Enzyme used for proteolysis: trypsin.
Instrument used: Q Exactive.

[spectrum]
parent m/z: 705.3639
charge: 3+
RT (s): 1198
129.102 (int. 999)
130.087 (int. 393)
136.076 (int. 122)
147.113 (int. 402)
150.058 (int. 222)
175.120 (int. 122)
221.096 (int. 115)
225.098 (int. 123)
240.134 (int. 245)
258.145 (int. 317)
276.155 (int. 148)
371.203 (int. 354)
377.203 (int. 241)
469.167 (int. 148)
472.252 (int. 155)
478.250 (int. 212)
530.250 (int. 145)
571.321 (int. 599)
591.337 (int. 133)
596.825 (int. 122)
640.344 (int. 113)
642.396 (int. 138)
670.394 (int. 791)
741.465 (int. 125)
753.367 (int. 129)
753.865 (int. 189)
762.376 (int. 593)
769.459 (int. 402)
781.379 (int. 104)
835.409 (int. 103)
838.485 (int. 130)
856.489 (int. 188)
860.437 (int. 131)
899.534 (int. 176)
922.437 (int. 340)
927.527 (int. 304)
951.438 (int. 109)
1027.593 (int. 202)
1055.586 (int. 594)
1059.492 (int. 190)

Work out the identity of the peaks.
129.10 [y1-H2O]; 130.09 [y1-NH3]; 147.11 [y1]; 225.10 [int. HS]; 258.15 [y2-H2O]; 276.16 [y2]; 371.20 [b3]; 377.20 [y3]; 469.17 [int. HSED]; 472.25 [b4]; 478.25 [y4]; 530.25 [y9^2]; 571.32 [b5]; 591.34 [y5]; 596.83 [b11^2]; 640.34 [b12^2]; 642.40 [a6]; 670.39 [b6]; 741.47 [a7]; 753.37 [b14-H2O^2]; 753.87 [b14-NH3^2]; 762.38 [b14^2]; 769.46 [b7]; 835.41 [y7]; 838.49 [b8-H2O]; 856.49 [b8]; 860.44 [b16-H2O^2]; 899.53 [a9]; 922.44 [y8]; 927.53 [b9]; 1027.59 [a10]; 1055.59 [b10]; 1059.49 [y9]

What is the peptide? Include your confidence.
RVDTVVVSAQHSEDITTEK
Estimated probability: 99%

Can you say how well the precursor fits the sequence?
The error is +2.2 ppm relative to the theoretical m/z of 705.3623.